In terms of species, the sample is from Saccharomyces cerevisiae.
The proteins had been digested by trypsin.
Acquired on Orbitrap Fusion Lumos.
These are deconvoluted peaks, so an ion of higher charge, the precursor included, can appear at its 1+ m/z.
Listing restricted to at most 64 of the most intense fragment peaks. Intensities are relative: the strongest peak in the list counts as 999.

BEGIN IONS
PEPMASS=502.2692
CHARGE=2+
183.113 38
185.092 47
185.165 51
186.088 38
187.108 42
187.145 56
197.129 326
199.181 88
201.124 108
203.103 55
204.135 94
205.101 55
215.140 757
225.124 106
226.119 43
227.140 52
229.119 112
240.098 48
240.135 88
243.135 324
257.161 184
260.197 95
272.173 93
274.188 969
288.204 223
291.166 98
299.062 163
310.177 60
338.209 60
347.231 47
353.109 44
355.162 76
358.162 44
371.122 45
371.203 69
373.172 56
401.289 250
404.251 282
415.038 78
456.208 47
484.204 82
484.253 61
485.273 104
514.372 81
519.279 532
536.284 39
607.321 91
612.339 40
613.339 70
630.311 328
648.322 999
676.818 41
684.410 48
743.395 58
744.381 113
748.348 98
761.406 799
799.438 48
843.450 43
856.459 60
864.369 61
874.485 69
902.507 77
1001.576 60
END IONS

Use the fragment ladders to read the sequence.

The neutral mass is 1002.524 Da for the 2+ precursor at m/z 502.2692.

The y series is read from the C-terminus and starts from water plus a proton (19.018):
y2 260.197: +241.179 = possibly K + L/I
y3 347.231: +87.034 = S
y4 404.251: +57.020 = G
y5 519.279: +115.028 = D
y6 648.322: +129.043 = E
y7 761.406: +113.084 = L/I
y8 874.485: +113.079 = L/I
From the end of the y ladder to the whole peptide (MH+): 129.05 = E

Reading, N- to C-terminus: ELLEDGS<gap 241.179> (unresolved stretches are given as masses). Mass does not tell L from I, so L stands for either.

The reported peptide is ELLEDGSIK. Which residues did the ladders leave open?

- IK: calculated 241.179, observed 241.179
Its calculated mass is 1002.523 Da, and the precursor gives 1002.524.

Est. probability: 99%
Peaks accounted for: 260.197 y2, 347.231 y3, 404.251 y4, 519.279 y5, 648.322 y6, 761.406 y7, 874.485 y8, 243.135 b2, 630.311 y6-H2O, 743.395 y7-H2O, 744.381 y7-NH3, 225.124 b2-H2O, 338.209 b3-H2O, 215.140 a2, 183.113 int. SI-H2O, 201.124 int. SI, 358.162 int. LED, 373.172 int. DGSI